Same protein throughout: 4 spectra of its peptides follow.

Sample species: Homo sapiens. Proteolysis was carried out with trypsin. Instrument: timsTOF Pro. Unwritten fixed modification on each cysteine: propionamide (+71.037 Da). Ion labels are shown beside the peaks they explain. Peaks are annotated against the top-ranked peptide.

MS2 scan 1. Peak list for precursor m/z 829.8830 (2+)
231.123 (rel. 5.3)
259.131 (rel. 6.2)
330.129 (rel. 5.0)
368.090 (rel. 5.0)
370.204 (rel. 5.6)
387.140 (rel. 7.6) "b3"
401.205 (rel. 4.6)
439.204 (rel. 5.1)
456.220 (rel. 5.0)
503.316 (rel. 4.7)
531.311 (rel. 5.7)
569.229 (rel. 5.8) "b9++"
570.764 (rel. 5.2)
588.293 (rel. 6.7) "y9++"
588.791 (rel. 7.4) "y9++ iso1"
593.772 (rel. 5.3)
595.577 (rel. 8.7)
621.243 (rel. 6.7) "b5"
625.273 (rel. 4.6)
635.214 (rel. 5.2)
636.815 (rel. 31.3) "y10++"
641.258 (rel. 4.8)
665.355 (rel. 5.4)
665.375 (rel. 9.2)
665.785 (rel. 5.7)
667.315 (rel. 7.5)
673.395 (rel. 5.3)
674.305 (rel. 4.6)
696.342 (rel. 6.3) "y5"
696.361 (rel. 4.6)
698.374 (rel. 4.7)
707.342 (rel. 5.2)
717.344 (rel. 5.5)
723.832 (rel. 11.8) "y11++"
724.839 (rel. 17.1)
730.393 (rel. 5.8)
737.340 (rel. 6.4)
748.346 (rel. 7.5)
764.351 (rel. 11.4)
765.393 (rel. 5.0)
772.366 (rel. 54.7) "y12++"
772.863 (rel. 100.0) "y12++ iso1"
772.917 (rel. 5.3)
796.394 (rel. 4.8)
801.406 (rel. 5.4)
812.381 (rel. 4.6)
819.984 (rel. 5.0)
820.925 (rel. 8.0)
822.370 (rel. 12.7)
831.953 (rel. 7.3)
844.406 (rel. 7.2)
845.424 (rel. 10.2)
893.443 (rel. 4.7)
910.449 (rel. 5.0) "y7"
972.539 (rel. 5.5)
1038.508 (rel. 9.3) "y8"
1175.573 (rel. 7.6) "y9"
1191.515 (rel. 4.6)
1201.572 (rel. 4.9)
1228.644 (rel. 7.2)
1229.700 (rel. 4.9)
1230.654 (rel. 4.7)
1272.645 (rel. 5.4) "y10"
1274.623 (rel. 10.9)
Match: DPCPHQVDCFLSR [0.99]

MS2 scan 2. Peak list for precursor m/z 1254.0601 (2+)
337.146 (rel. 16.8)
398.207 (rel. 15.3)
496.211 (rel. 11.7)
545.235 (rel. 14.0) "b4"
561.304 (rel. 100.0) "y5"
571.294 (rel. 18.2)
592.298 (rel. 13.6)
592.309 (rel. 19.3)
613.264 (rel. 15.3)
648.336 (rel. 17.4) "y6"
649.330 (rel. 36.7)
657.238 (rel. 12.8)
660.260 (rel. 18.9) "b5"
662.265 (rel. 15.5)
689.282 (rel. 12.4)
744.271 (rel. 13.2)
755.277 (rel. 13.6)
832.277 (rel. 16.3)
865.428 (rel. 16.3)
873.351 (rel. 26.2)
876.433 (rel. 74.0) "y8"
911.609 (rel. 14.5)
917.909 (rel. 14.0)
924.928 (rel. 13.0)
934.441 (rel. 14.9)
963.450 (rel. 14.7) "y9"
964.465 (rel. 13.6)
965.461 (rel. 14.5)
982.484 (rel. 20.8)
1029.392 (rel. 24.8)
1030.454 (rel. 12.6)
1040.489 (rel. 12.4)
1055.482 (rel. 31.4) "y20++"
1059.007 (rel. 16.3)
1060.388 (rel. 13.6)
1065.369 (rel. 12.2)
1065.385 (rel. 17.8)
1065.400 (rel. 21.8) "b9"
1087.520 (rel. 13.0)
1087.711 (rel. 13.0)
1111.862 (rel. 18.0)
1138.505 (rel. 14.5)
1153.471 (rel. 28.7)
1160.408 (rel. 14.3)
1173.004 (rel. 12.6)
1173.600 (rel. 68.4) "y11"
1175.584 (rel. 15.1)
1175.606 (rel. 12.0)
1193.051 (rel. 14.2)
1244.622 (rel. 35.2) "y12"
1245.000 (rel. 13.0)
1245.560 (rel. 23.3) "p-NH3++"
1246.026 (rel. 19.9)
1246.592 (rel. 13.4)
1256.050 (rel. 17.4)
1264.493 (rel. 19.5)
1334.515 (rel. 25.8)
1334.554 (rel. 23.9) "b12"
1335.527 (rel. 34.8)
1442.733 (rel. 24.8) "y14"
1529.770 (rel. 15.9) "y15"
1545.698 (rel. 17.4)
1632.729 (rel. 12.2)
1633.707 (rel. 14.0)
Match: YAYFN(deam)GCSSPTAPLSPMSPPGYK [0.95]

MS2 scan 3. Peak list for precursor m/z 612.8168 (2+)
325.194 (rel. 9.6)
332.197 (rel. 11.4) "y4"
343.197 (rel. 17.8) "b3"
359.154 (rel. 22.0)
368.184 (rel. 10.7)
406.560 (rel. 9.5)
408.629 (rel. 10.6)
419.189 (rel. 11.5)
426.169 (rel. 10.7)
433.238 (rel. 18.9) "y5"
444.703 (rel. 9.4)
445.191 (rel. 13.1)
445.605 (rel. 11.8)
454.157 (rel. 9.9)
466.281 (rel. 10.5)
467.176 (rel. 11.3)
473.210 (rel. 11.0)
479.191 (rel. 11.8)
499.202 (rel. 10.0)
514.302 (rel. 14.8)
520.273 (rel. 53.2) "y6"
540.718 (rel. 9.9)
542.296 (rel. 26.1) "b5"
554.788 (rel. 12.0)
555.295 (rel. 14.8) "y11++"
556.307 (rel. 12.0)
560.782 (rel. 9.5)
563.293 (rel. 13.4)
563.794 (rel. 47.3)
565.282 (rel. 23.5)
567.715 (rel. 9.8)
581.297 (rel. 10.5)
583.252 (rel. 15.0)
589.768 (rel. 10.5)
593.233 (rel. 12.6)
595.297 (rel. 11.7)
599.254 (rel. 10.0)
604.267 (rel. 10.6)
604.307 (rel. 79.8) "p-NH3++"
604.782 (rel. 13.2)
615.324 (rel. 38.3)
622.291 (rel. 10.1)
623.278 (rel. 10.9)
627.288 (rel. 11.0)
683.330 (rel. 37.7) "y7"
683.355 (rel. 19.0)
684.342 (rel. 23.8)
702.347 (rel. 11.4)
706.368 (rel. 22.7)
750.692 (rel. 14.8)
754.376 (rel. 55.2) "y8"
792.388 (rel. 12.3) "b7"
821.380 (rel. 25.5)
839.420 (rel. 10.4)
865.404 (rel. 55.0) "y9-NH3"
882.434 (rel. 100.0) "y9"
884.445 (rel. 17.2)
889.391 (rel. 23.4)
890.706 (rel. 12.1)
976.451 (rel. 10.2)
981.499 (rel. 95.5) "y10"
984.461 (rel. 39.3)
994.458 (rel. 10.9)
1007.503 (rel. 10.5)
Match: DKVQAYSTAGGK [0.99]

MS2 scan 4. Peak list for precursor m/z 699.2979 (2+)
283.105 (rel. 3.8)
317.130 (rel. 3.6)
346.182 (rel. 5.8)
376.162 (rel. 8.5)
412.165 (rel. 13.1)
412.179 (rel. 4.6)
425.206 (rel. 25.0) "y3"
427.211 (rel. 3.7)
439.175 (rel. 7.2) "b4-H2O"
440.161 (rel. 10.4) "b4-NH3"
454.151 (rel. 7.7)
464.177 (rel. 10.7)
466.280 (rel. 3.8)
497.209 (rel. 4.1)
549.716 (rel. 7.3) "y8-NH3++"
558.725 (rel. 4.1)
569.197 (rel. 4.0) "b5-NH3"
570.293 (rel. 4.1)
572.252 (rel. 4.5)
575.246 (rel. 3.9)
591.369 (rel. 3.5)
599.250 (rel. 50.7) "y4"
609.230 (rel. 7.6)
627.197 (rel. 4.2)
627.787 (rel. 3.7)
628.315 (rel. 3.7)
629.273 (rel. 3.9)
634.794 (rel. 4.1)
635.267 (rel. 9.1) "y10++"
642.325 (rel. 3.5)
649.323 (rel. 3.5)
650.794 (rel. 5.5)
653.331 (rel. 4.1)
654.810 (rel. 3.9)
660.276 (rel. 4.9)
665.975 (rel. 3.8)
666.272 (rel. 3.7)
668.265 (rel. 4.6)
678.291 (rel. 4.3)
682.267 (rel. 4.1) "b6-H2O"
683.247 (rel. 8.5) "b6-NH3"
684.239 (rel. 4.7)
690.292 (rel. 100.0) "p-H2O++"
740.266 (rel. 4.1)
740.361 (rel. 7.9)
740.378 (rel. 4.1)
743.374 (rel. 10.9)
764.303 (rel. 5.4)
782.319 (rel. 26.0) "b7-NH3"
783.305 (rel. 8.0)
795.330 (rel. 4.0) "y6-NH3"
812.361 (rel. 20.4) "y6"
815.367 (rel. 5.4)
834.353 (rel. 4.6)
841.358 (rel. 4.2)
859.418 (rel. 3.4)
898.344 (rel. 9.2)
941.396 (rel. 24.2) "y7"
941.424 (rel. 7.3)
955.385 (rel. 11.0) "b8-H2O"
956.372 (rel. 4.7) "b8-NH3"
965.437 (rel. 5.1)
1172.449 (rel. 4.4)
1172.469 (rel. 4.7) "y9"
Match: QPGCENVCYDK [0.99]

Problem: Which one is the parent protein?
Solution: Gap junction alpha-1 protein (GJA1, P17302).

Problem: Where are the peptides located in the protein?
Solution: DKVQAYSTAGGK (12-23), QPGCENVCYDK (58-68), DPCPHQVDCFLSR (190-202), YAYFNGCSSPTAPLSPMSPPGYK (265-287).

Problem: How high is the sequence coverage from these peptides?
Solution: That is 59 of 382 residues, so 15%.